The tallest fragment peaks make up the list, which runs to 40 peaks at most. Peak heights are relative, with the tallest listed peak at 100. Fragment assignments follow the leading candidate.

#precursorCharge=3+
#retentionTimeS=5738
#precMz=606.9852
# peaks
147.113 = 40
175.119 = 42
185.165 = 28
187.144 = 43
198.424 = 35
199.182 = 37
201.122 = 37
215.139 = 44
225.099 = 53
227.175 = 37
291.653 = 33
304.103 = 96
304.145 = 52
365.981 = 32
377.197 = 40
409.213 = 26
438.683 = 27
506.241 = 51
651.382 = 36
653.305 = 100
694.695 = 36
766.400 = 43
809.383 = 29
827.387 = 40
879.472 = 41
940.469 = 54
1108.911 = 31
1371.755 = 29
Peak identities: y5 (653.305) | b8 (940.469) | y4 (506.241) | y6 (766.400) | y1 (175.119) | y7 (879.472) | y3 (377.197) | b7 (827.387) | b7-H2O (809.383)
Assignment: DRPIEESLLLFEAMR
Confidence in the match: 0.99
Elemental formula: C80H131N21O25S | Species: Bos taurus

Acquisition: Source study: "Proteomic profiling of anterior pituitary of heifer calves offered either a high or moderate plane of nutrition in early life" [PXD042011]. The sample was obtained from Bos taurus. Experimental condition: material: anterior pituitary; treatment: high plane of nutrition; time: 21 weeks of age. The peptides come from proteins digested with trypsin. Acquisition details: instrument Q Exactive HF, fragmentation HCD.